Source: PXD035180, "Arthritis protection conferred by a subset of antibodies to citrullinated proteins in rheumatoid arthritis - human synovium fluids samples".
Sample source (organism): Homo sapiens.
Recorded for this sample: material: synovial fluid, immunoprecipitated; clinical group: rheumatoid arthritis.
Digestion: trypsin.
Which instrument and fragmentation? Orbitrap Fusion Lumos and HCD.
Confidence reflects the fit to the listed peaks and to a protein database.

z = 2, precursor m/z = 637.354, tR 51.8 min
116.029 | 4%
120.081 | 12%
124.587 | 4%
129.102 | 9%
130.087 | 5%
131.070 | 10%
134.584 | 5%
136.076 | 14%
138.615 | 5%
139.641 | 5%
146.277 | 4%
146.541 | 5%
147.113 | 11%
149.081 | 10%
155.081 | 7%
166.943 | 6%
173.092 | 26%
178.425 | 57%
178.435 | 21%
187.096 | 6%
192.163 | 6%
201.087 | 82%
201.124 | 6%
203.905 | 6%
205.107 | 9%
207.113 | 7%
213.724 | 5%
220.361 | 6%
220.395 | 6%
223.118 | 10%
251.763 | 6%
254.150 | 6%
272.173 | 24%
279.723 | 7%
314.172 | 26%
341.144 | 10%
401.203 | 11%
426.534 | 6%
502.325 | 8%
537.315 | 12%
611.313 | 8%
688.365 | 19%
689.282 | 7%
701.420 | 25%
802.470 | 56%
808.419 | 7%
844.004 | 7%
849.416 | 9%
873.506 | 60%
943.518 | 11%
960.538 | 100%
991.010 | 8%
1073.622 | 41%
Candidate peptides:
1) AELSATAQEIIK | 99%
Calculated mass: 1272.6925 Da; Bond coverage: 7 of 11; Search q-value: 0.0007; Observed mass: 1272.693 Da; Residues the ladder does not order: A1-E2, A7-Q8, E9-I11
Annotation:
116.029 | 4% ?
120.081 | 12% ?
124.587 | 4% ?
129.102 | 9% y1-H2O
130.087 | 5% y1-NH3
131.070 | 10% ?
134.584 | 5% ?
136.076 | 14% ?
138.615 | 5% ?
139.641 | 5% ?
146.277 | 4% ?
146.541 | 5% ?
147.113 | 11% y1
149.081 | 10% ?
155.081 | 7% ?
166.943 | 6% ?
173.092 | 26% a2
178.425 | 57% ?
178.435 | 21% ?
187.096 | 6% ?
192.163 | 6% ?
201.087 | 82% b2
201.124 | 6% int LS
203.905 | 6% ?
205.107 | 9% ?
207.113 | 7% ?
213.724 | 5% ?
220.361 | 6% ?
220.395 | 6% ?
223.118 | 10% ?
251.763 | 6% ?
254.150 | 6% ?
272.173 | 24% ?
279.723 | 7% ?
314.172 | 26% b3
341.144 | 10% ?
401.203 | 11% b4
426.534 | 6% ?
502.325 | 8% y4
537.315 | 12% y10 2+
611.313 | 8% ?
688.365 | 19% ?
689.282 | 7% ?
701.420 | 25% y6
802.470 | 56% y7
808.419 | 7% ?
844.004 | 7% ?
849.416 | 9% ?
873.506 | 60% y8
943.518 | 11% y9-NH3
960.538 | 100% y9
991.010 | 8% ?
1073.622 | 41% y10